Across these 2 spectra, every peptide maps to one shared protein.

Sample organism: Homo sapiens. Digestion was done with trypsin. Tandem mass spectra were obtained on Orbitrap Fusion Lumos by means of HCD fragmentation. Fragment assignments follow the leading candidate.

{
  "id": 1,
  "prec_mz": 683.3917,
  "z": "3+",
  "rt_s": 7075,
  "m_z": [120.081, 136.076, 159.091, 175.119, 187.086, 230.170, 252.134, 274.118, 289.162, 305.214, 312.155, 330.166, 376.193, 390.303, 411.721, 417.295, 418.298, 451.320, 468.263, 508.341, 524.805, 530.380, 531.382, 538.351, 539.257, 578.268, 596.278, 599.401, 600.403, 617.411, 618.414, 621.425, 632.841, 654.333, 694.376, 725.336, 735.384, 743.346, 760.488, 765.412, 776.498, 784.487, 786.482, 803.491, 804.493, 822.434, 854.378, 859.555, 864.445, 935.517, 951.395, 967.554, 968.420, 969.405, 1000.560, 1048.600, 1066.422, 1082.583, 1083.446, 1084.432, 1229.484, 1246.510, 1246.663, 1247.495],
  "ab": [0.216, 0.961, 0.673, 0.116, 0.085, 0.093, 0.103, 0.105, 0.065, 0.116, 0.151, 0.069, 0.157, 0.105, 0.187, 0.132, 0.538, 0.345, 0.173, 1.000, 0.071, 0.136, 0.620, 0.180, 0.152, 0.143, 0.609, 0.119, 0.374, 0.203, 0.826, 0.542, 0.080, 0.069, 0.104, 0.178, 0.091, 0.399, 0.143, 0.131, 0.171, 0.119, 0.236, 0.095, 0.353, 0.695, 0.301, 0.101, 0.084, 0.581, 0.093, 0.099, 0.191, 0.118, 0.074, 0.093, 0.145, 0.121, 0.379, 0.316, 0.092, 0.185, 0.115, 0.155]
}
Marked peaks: 451.32 y1; 508.34 y2; 621.43 y3; 784.49 y4; 1000.56 y6; 694.38 b3; 765.41 b4; 822.43 b5; 935.52 b6; 1048.60 b7; 1246.66 b9-H2O; 312.16 LDT-H2O internal; 330.17 LDT internal; 136.08 Imm-Y; 305.21 intact tag
Sequence: (tmtpro)-M(ox)LEAGILDTYLGK(tmtpro)
Probability correct: 0.98

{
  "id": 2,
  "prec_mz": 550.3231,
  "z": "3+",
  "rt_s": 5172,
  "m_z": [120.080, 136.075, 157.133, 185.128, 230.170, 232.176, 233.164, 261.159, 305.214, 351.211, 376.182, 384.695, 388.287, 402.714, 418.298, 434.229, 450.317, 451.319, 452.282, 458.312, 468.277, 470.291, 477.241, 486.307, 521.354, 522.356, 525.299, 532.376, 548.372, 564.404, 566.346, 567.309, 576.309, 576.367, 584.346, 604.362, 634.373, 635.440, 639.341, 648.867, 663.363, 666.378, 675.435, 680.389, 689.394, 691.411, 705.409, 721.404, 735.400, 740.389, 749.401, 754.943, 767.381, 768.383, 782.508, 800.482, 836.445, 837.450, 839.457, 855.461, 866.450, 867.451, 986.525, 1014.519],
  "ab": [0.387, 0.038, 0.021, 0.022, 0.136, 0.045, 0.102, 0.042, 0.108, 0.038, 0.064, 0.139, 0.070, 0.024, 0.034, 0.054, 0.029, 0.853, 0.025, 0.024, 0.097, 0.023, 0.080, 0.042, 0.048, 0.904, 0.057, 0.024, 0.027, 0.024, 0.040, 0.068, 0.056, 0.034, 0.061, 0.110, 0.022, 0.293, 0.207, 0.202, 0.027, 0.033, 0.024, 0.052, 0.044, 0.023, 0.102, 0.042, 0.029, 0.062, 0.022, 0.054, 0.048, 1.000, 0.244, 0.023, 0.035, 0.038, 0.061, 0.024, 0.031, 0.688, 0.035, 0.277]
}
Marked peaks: 451.32 y1; 522.36 y2; 635.44 y3; 782.51 y4; 468.28 b1; 525.30 b2; 639.34 b3; 768.38 b4; 867.45 b5; 1014.52 b6; 740.39 a4; 839.46 a5; 986.53 a6; 157.13 LA-CO internal; 185.13 LA internal; 233.16 FL-CO internal; 261.16 FL internal; 120.08 Imm-F; 136.08 Imm-Y; 305.21 intact tag
Sequence: (tmtpro)-YGNEVFLAK(tmtpro)
Probability correct: 0.99

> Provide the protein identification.
T-complex protein 1 subunit theta (CCT8, P50990).

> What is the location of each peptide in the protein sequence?
YGNEVFLAK (173-181), MLEAGILDTYLGK (492-504).

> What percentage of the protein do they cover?
Coverage 4% (22/548 residues).